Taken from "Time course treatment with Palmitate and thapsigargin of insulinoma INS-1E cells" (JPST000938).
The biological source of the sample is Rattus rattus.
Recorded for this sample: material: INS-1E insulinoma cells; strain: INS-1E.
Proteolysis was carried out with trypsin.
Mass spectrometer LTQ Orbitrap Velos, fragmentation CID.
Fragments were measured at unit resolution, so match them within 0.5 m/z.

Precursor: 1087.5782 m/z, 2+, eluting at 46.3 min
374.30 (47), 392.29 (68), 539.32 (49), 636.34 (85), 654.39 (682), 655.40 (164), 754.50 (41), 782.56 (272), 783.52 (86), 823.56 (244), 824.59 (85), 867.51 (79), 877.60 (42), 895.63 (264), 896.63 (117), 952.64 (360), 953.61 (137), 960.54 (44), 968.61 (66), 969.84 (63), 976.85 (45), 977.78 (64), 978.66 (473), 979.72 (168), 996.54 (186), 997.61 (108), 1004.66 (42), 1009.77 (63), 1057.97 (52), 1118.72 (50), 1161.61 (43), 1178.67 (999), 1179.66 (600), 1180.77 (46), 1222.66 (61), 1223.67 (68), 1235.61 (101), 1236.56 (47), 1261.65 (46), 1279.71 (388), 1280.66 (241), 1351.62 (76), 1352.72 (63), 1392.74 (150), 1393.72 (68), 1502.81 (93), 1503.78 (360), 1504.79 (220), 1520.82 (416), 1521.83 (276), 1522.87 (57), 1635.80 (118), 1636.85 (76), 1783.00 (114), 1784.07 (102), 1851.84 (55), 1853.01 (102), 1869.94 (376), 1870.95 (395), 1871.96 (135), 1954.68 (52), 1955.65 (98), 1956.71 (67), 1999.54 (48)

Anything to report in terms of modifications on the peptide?
Yes (an iTRAQ 8-plex tag on the N-terminus and an iTRAQ 8-plex tag on K11).

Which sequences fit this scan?
1. (+304.21)-SFDQLTPEESK(+304.21)ER | near certain

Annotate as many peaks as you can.
y4 (823.56) | y5 (952.64) | y7 (1178.67) | y8 (1279.71) | y9 (1392.74) | y10 (1520.82) | y11 (1635.80) | y12 (1783.00) | b1 (392.29) | b2 (539.32) | b3 (654.39) | b4 (782.56) | b5 (895.63) | b6 (996.54) | b8 (1222.66) | b9 (1351.62) | y7-NH3 (1161.61) | y8-H2O (1261.65) | y10-H2O (1502.81) | b3-H2O (636.34) | b5-H2O (877.60) | b11-H2O (1853.01) | a4 (754.50) | a5 (867.51) | a6 (968.61) | b3 iso1 (655.40) | b4 iso1 (783.52) | y4 iso1 (824.59) | b5 iso1 (896.63) | y5 iso1 (953.61) | b6 iso1 (997.61) | y7 iso1 (1179.66) | y8 iso1 (1280.66) | b9 iso1 (1352.72) | y9 iso1 (1393.72) | y10 iso1 (1521.83) | y11 iso1 (1636.85) | y12 iso1 (1784.07)

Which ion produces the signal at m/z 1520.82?
Assignment for m/z 1520.82: y10, i.e. the last 10 residues (QLTPEESKER), charge 1+.